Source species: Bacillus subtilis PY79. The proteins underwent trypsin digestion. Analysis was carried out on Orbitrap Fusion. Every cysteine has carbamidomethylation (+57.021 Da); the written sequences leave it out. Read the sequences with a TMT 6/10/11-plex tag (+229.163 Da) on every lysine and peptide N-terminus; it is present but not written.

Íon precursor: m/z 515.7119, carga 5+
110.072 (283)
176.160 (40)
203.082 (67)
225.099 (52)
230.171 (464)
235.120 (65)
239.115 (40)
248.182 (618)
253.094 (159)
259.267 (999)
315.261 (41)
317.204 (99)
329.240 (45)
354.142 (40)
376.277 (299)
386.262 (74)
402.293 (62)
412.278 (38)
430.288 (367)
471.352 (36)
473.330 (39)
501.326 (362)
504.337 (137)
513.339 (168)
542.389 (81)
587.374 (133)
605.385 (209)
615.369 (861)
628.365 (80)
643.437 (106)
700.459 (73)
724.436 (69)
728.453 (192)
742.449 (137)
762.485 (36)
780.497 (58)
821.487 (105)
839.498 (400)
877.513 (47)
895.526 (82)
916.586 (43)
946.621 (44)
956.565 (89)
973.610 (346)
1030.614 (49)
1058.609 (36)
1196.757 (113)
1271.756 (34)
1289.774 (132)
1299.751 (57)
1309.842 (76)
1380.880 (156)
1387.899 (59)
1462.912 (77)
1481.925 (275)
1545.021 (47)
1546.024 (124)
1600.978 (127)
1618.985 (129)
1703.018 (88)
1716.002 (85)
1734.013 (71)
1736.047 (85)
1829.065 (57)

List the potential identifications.
SLANIIDHTALKPHTQK
Confidence: firm, 99%

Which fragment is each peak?
immonium H = 110.072; int(DH-CO) = 225.099; intact tag = 230.171; int(PH) = 235.120; int(HT) = 239.115; int(DH) = 253.094; b1+ = 317.204; int(DHT) = 354.142; y1+ = 376.277; a2+ = 402.293; b2-H2O+ = 412.278; b2+ = 430.288; int(LK) = 471.352; a3+ = 473.330; b3+ = 501.326; y2+ = 504.337; int(ALK) = 542.389; y3-H2O+ = 587.374; y3+ = 605.385; b4+ = 615.369; int(TALK) = 643.437; a5+ = 700.459; y4-H2O+ = 724.436; b5+ = 728.453; y4+ = 742.449; y5-H2O+ = 821.487; y5+ = 839.498; b7+ = 956.565; y6+ = 1196.757; y7+ = 1309.842; y8+ = 1380.880; y9+ = 1481.925; y10-H2O+ = 1600.978; y10+ = 1618.985; y11-H2O+ = 1716.002; y11+ = 1734.013; b12+ = 1736.047

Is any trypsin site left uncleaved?
None present.